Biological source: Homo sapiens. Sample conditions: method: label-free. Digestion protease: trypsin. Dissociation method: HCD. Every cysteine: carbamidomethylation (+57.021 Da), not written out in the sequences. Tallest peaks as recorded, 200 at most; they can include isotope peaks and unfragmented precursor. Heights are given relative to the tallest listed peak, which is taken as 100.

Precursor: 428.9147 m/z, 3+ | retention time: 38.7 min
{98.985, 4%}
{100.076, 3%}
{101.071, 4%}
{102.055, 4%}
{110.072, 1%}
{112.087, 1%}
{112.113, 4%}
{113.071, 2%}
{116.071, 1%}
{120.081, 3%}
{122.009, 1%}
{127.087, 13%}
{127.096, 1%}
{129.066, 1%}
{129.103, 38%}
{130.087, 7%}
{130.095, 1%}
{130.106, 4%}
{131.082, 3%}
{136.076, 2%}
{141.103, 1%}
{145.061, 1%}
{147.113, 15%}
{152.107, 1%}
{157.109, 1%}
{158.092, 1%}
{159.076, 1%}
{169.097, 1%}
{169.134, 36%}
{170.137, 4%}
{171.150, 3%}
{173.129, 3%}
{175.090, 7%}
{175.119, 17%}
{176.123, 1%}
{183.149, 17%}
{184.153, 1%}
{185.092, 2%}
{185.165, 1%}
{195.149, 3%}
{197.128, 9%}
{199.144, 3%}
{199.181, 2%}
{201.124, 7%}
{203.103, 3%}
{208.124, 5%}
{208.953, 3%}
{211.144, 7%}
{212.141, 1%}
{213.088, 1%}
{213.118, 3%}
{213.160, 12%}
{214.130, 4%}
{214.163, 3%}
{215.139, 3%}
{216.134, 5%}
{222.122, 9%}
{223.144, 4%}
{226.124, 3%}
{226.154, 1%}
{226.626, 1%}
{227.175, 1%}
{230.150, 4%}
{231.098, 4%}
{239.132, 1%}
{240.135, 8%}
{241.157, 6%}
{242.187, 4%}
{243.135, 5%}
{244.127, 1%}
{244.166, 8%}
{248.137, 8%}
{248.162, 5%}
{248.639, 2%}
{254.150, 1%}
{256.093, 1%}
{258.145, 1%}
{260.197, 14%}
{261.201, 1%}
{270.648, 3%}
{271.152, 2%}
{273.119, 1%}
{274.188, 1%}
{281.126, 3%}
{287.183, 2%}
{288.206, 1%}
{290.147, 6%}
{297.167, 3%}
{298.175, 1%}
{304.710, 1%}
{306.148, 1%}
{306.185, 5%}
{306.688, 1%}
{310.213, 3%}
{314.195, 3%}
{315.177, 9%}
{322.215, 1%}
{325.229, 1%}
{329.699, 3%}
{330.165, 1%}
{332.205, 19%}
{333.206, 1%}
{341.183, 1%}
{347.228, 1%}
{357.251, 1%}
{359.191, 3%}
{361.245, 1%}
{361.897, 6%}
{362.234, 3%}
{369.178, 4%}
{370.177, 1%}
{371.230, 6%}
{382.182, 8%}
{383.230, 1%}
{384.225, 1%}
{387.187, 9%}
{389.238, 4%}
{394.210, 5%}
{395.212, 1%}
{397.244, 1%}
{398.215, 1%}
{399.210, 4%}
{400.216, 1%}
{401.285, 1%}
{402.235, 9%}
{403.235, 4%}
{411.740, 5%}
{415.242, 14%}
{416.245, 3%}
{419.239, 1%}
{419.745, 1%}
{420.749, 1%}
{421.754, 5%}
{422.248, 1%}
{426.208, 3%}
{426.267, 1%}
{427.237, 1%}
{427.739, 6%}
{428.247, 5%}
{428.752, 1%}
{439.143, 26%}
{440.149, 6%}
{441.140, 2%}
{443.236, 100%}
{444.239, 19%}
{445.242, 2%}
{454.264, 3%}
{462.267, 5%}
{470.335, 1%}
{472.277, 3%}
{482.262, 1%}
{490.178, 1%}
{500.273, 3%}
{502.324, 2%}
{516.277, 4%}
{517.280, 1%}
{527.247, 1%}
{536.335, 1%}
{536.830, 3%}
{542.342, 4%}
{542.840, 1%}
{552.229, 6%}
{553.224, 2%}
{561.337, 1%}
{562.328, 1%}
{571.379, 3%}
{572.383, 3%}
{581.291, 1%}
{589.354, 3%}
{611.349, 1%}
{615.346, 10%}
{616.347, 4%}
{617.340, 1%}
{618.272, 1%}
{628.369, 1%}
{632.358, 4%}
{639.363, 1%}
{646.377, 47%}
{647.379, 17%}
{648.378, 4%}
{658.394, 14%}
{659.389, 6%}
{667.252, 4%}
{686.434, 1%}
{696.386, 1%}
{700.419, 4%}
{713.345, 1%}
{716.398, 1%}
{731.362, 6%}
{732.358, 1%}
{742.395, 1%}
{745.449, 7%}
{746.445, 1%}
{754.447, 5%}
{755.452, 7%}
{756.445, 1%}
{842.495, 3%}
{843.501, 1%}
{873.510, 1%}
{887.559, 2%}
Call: RGTQPVGSLELK
ID confidence: 0.99
Precursor error: +2.0 ppm
Protein: Transcription termination factor 2 (TTF2, Q9UNY4)
Protein's organism: Homo sapiens
Observed mass: 1283.722 Da
Peaks accounted for:
y1 +K: 147.11
y2 +L: 260.20
y3 +E: 389.24
y4 +L: 502.32
y5 +S: 589.35
y6 +G: 646.38
y7 +V: 745.45
y8 +P: 842.50
y8^2: 421.75
b2 +RG: 214.13
b3 +T: 315.18
b3^2: 158.09
b4 +Q: 443.24
b4^2: 222.12
b5^2 +P: 270.65
b6 +V: 639.36
b7 +G: 696.39
y1-18: 129.10
y1-17: 130.09
y2-18: 242.19
y3-18: 371.23
y6-18: 628.37
b3-18: 297.17
b4-17: 426.21
b4-18^2: 213.12
a3: 287.18
a4: 415.24
internal GSL-18: 240.14
internal VGS: 244.13
internal PVG: 254.15
internal GSL: 258.15
internal SLE: 330.17
internal PVGS: 341.18
internal GSLE: 387.19
internal PVGSL: 454.26
Q immonium: 101.07
E immonium: 102.06
R-17 immonium: 112.09
y1-18 13C: 130.11
y2 13C: 261.20
b5^2 13C: 271.15
a4 13C: 416.25
b4 13C: 444.24
b4 13C2: 445.24
y6 13C: 647.38
y6 13C2: 648.38
y8 13C: 843.50